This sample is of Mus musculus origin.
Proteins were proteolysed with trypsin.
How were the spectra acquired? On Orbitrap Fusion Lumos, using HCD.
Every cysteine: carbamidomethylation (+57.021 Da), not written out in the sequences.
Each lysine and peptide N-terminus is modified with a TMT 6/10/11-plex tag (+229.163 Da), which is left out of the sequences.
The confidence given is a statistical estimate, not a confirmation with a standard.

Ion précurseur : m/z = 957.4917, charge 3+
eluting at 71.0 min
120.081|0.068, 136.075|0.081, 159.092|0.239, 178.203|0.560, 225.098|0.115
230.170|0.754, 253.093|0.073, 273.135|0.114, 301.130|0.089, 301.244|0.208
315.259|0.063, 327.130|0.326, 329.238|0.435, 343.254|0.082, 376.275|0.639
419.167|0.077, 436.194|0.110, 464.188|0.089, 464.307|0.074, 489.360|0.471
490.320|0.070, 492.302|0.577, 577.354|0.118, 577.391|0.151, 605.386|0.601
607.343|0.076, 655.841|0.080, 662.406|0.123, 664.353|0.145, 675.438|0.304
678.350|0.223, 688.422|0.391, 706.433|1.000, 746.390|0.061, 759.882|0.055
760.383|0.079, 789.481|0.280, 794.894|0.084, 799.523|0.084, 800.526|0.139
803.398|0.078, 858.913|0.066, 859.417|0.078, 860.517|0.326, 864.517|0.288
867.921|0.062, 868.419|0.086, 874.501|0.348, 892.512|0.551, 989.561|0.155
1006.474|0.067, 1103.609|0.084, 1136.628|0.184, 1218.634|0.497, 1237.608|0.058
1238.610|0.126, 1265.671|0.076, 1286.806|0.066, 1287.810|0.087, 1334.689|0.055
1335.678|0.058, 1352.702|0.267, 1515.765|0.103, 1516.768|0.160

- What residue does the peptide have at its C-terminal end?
  K, that is, lysine.

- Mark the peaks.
  376.275  y1
489.360  y2
675.438  y3
789.481  y4
860.517  y5
1136.628  y7
1265.671  y8
1352.702  y9
1515.765  y10
329.238  b1
492.302  b2
605.386  b3
706.433  b4
892.512  b5
989.561  b6
1103.609  b7
1218.634  b8
678.350  b9(2+)
759.882  b10(2+)
803.398  b11(2+)
867.921  b12(2+)
1334.689  y9-H2O
1335.678  y9-NH3
688.422  b4-H2O
874.501  b5-H2O
858.913  b12-H2O(2+)
301.244  a1
464.307  a2
577.391  a3
864.517  a5
225.098  DH-CO internal
253.093  DH internal
273.135  HY-CO internal
301.130  HY internal
327.130  PND internal
464.188  PNDH internal
120.081  imm F
136.075  imm Y
159.092  imm W
230.170  whole tag
760.383  b10(2+)+i
859.417  b12-H2O(2+)+i
868.419  b12(2+)+i
1516.768  y10+i

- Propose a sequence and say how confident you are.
  1. VYITWPNDHYSEFEANWLK (99%)